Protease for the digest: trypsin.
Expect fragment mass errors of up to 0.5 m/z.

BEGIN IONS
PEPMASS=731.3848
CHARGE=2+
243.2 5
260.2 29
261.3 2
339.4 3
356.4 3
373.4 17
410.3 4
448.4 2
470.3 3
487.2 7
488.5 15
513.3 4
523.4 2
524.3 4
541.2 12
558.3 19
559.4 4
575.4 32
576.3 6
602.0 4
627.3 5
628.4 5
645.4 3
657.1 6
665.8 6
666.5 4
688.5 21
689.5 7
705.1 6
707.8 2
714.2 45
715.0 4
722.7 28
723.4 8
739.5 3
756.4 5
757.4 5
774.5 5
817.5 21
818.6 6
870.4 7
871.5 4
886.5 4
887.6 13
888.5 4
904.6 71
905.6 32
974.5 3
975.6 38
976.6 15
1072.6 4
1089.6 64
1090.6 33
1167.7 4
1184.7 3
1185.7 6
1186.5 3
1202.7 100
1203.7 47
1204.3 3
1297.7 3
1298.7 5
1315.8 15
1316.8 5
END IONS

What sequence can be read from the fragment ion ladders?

The precursor has m/z 731.3848 and charge 2+, which gives a neutral mass of 1460.755 Da.

y ions: C-terminus first, starting mass water plus a proton (19.018):
y(n) 373.4: +354.4 = a gap, left open
y(n) 575.4: +202.0 = a gap, perhaps A + M, or C + V, or D + S, or T + T
y(n) 688.5: +113.1 = L/I
y(n) 817.5: +129.0 = E
y(n) 904.6: +87.1 = S
y(n) 975.6: +71.0 = A
y(n) 1202.7: +227.1 = a gap, perhaps A + R, or K/Q + V, or L/I + N
Intact peptide (MH+) less the final y ion: 259.1 = a gap, perhaps C + R, or K/Q + M

b ladder as read from the N-terminus, with a proton (1.007) as the base:
b(n) 487.2: +486.2 = a gap, left open
b(n) 558.3: +71.1 = A
b(n) 645.4: +87.1 = S
b(n) 774.5: +129.1 = E
b(n) 974.5: +200.0 = a gap, perhaps A + E, or C + P, or L/I + S, or T + V
b(n) 1315.8: +341.3 = a gap, left open
From the last b ion up to MH+ less water: 128.0 = K/Q

Joining the ladders at b 974.5 and y 575.4: 87.1 = S
Joining the ladders at b 974.5 and y 373.4: 114.9 = D
Joining the ladders at b 1315.8 and y 373.4: 226.4 = a gap, perhaps E + P, or L/I + L/I

From these steps alone: {259.1}{227.1}ASELSD{226.4}(K/Q). I and L are not distinguished.

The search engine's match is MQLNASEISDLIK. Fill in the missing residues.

The gap of 259.1 is MQ, calculated 259.099.
The gap of 227.1 is LN, calculated 227.127.
The gap of 226.4 is LI, calculated 226.168.
Peptide mass: 1460.754 Da (calculated).

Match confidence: almost certain
Peak annotations: 260.2 (b2 or y2) | 373.4 (y3) | 487.2 (b4) | 488.5 (y4 or y9(2+)) | 541.2 (b5-NH3) | 558.3 (b5) | 559.4 (b5 13C) | 575.4 (y5) | 576.3 (y5 13C) | 627.3 (b6-H2O) | 645.4 (b6) | 688.5 (y6) | 689.5 (y6 13C) | 722.7 (parent-H2O(2+)) | 756.4 (b7-H2O) | 774.5 (b7) | 817.5 (y7) | 818.6 (y7 13C) | 870.4 (b8-NH3) | 871.5 (b8-NH3 13C) | 886.5 (y8-H2O) | 887.6 (b8 or y8-NH3) | 904.6 (y8) | 905.6 (y8 13C) | 974.5 (b9) | 975.6 (y9) | 976.6 (y9 13C) | 1089.6 (y10 or b10) | 1202.7 (y11) | 1203.7 (y11 13C) | 1297.7 (b12-H2O) | 1298.7 (b12-NH3) | 1315.8 (b12) | 1316.8 (b12 13C)